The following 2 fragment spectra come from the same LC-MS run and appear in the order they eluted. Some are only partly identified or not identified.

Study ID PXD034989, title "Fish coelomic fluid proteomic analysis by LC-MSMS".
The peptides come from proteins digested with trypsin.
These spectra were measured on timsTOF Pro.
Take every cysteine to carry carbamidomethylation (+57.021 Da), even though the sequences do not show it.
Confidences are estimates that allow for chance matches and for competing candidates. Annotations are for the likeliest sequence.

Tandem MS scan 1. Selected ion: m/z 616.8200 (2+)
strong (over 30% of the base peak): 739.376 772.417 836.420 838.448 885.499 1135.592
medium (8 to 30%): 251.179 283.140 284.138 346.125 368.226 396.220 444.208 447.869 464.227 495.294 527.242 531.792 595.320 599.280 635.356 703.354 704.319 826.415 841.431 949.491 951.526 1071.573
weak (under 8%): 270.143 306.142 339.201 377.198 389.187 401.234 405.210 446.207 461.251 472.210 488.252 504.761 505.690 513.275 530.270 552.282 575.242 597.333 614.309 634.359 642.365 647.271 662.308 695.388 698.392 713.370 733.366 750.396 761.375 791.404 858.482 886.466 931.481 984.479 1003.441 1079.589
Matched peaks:
836.420  y7+
949.491  y8+
284.138  b2+
931.481  y8-H2O+
Rank 1: WPITEVQMTK
Assignment confidence: 30%
Other possibilities: PWLSDIQM[+15.9949]VK, 20%
Precursor neutral mass: 1231.625 Da

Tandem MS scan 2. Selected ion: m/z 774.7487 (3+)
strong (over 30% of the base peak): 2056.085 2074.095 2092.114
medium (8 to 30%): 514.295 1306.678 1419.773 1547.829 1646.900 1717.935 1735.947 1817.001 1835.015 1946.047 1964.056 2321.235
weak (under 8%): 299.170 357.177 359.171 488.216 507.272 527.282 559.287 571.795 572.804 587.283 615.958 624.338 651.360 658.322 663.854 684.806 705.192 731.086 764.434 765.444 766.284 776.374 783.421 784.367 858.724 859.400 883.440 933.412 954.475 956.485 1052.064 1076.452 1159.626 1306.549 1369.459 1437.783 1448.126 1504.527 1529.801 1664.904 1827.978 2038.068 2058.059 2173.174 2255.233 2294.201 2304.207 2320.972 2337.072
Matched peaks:
1437.783  y11+
783.421  y12++
1735.947  y14+
587.283  b5+
658.322  b6+
1664.904  b14+
559.287  b10-H2O++
1646.900  b14-H2O+
Rank 1: DNTKQAVQHIRLFLQHM[+15.9949]AR
Assignment confidence: 70%
Precursor neutral mass: 2321.224 Da